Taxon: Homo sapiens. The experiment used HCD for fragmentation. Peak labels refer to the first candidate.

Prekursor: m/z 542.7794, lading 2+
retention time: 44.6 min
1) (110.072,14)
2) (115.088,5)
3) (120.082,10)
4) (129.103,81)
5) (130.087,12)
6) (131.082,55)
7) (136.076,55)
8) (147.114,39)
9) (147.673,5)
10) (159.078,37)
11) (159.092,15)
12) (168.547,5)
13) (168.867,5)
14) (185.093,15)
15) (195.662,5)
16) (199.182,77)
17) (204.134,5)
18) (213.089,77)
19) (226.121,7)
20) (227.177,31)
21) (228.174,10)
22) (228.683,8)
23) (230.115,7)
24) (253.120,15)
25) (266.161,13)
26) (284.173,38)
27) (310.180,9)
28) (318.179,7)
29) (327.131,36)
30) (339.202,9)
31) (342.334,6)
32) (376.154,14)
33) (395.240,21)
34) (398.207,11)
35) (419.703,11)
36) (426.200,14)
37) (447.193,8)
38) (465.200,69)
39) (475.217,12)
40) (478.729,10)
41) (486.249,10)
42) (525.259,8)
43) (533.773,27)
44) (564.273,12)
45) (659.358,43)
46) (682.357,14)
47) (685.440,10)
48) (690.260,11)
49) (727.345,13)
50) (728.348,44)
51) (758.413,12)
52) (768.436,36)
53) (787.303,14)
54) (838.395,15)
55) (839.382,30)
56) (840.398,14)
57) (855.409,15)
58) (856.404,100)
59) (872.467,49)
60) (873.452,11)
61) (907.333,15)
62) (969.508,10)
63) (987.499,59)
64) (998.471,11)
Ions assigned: 147.114 -> y1 +K; 284.173 -> y2 +H; 659.358 -> y5 +DFI; 872.467 -> y7 +NV; 987.499 -> y8 +D; 213.089 -> b2 +PD; 327.131 -> b3 +N; 426.200 -> b4 +V; 129.103 -> y1-H2O; 130.087 -> y1-NH3; 266.161 -> y2-H2O; 185.093 -> a2; 398.207 -> a4; 533.773 -> prec-H2O++; 110.072 -> imm(H); 120.082 -> imm(F)
Peptide call: PDNVDFIHK [confident, 99%]
Chemical formula: C49H73N13O15; Precursor error: +8.6 ppm; Share of listed intensity explained: 37%; Measured neutral mass: 1083.544 Da